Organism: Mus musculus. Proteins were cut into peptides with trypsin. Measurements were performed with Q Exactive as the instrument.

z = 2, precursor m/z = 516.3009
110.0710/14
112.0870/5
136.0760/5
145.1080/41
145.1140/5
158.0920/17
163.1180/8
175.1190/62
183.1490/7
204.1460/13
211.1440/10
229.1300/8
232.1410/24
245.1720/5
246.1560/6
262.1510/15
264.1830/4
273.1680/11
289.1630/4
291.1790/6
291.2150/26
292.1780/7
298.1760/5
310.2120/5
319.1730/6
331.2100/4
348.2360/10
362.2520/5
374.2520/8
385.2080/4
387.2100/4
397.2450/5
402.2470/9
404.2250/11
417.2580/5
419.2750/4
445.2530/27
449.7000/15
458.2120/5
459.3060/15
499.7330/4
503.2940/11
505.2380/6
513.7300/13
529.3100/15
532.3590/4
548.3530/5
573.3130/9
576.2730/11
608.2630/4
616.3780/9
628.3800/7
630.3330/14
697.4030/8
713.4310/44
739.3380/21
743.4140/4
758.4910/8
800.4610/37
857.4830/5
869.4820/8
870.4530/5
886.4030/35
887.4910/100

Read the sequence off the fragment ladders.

A precursor at m/z 516.3009 with charge 2+ means a neutral mass of 1030.587 Da.

y series, C-terminal residue first, counted from water plus a proton (19.018):
y1 175.1190: +156.1012 = R
y2 246.1560: +71.0370 = A
y4 404.2250: +158.0690 = a mass that would fit A + S, or G + T
y5 503.2940: +99.0690 = V
y6 616.3780: +113.0840 = L/I
y7 713.4310: +97.0530 = P
y8 800.4610: +87.0300 = S
How far from the last y ion to MH+? 231.13 = S with the terminal +144.10

The b series goes from the N-terminus, and its starting value is a proton (1.007):
b1 232.1410: +231.1337 = S with the terminal +144.10
b2 319.1730: +87.0320 = S
b4 529.3100: +210.1370 = a mass that would fit L/I + P
b5 628.3800: +99.0700 = V
b 857.4830: +229.1030 = a mass that would fit Q + T
MH+ minus water minus the last b ion: 156.10 = R

What the steps support is [iTRAQ4plex]-SSPLV{158.0690}AR; they leave the rest open. Leu and Ile weigh the same, so both are written L.

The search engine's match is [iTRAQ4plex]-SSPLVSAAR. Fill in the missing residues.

SA accounts for the 158.0690 gap (calc. 158.069).
Its calculated mass is 1030.589 Da, and the precursor gives 1030.587.

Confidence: confident, 99%
Interpreted peaks: 112.0870 -> imm(R-17); 145.1080 -> cleaved tag; 158.0920 -> y1-17; 175.1190 -> y1; 204.1460 -> a1; 229.1300 -> y2-17; 232.1410 -> b1; 246.1560 -> y2; 291.1790 -> a2; 298.1760 -> SPL internal; 310.2120 -> PLV internal; 319.1730 -> b2; 397.2450 -> SPLV internal; 404.2250 -> y4; 503.2940 -> y5; 529.3100 -> b4; 616.3780 -> y6; 628.3800 -> b5; 697.4030 -> b6-18; 713.4310 -> y7; 800.4610 -> y8; 857.4830 -> b8